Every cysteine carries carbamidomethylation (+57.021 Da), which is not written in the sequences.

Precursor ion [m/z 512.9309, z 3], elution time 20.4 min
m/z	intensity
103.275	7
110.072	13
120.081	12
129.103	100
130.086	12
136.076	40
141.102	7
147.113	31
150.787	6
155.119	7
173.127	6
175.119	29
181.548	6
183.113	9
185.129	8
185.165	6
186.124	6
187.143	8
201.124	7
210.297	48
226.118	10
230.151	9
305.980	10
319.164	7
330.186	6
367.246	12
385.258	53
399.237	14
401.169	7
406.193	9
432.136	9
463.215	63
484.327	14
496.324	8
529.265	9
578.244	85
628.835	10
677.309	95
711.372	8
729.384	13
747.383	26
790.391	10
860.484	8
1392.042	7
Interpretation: VTKESTTIVDGSGDK
Certainty: high
Modifications: none | Monoisotopic mass: 1535.7679 Da | Error: +1.9 ppm | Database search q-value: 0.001 | Protein: Chaperonin GroEL (groEL, Q18CT5) | Protein positions: 323-337 | Species: Clostridioides difficile | Neutral mass: 1535.771 Da
Labelled peaks:
103.275	7	?
110.072	13	?
120.081	12	?
129.103	100	y1-H2O
130.086	12	y1-NH3
136.076	40	?
141.102	7	?
147.113	31	y1
150.787	6	?
155.119	7	?
173.127	6	a2
175.119	29	?
181.548	6	?
183.113	9	b2-H2O
185.129	8	?
185.165	6	?
186.124	6	?
187.143	8	?
201.124	7	b2
210.297	48	?
226.118	10	?
230.151	9	internal TK
305.980	10	?
319.164	7	y3
330.186	6	?
367.246	12	?
385.258	53	?
399.237	14	?
401.169	7	?
406.193	9	y4
432.136	9	?
463.215	63	y5
484.327	14	?
496.324	8	?
529.265	9	?
578.244	85	y6
628.835	10	?
677.309	95	y7
711.372	8	?
729.384	13	b7-H2O
747.383	26	b7
790.391	10	y8
860.484	8	b8
1392.042	7	?

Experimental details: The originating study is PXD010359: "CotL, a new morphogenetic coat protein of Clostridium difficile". organism=Clostridioides difficile 630. The sample: strain: 630; material: spores; extract: total spore proteins, urea 8 M. Proteins were digested with trypsin. Spectra were acquired by HCD fragmentation; the instrument was Q Exactive HF.